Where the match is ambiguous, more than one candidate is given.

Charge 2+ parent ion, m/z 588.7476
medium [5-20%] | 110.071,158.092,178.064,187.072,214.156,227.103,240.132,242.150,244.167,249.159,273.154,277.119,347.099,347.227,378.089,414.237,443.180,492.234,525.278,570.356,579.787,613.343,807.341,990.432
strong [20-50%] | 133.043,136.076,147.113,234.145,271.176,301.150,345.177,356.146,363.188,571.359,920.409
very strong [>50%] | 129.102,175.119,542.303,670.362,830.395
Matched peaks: 175.12 = y1 +R | 542.30 = y5 | 613.34 = y6 +A | 670.36 = y7 +G | 830.40 = y8 +C[Carbamidomethyl] | 990.43 = y9 +C[Carbamidomethyl] | 187.07 = b2 +AD | 347.10 = b3 +C[Carbamidomethyl] | 158.09 = y1-NH3 | 525.28 = y5-NH3 | 378.09 = internal-C[Carbamidomethyl]C[Carbamidomethyl]G | 133.04 = immonium C(cam)
Best match: ADC[Carbamidomethyl]C[Carbamidomethyl]GAPNGVR
Conf.: 99%
Monoisotopic mass: 1175.4812 Da; Precursor mass error: -0.4 ppm; Explained intensity: 47%; Protein match: Sphingosine-1-phosphate phosphatase 1 (Sgpp1, Q9JI99); Protein positions: 69-79; Organism: Mus musculus

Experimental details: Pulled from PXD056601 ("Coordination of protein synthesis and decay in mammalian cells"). The sample was taken from Mus musculus. The digestion used trypsin. Instrument used: Orbitrap Exploris 480. Fragmentation used: HCD.